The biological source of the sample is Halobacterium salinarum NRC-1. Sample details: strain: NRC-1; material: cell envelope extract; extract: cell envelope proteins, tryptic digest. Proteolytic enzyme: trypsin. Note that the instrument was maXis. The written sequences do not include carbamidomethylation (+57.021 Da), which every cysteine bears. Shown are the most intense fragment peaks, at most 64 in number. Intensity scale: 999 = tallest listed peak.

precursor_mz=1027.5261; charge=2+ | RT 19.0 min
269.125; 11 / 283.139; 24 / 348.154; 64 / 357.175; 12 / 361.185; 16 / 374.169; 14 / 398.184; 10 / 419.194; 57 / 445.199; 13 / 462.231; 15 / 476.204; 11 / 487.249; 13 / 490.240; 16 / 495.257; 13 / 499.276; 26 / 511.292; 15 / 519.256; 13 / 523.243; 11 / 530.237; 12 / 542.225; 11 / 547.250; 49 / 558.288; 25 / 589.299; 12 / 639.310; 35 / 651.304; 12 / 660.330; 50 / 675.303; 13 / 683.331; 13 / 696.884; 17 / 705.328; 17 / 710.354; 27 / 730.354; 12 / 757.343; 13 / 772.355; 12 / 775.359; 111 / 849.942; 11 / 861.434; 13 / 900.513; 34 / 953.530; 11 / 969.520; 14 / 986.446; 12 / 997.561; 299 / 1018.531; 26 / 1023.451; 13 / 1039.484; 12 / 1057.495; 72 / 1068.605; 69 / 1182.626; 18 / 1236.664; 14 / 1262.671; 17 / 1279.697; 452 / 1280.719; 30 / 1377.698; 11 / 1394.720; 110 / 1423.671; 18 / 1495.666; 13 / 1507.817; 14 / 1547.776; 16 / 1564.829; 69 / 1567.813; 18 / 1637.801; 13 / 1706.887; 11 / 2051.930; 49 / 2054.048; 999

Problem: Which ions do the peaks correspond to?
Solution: 900.513 = y8; 997.561 = y9; 1068.605 = y10; 1182.626 = y11; 1279.697 = y12; 1394.720 = y13; 1507.817 = y14; 1564.829 = y15; 1706.887 = y17; 348.154 = b3; 419.194 = b4; 547.250 = b6; 660.330 = b7; 775.359 = b8; 986.446 = b10; 1057.495 = b11; 1637.801 = b17; 1262.671 = y12-NH3; 1377.698 = y13-NH3; 1547.776 = y15-NH3; 757.343 = b8-H2O; 1039.484 = b11-H2O; 519.256 = a6; 1018.531 = precursor-H2O++; 2054.048 = precursor; 283.139 = int(PNA); 357.175 = int(AGLD)

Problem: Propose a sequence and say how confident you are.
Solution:
* AFEAAGLDPNAPPTTLAELR (firm, 99%)

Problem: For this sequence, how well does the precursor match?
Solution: With a calculated m/z of 1027.5313, the error comes to -5.0 ppm.

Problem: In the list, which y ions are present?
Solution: y8, y9, y10, y11, y12, y13, y14, y15 and y17.

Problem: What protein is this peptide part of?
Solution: ABC-type transport system periplasmic substrate-binding protein (Probable substrateglycerol-3-phosphate) (ugpB, Q9HHQ8), residues 174 to 193.

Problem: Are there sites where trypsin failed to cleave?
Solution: Missed sites: 0.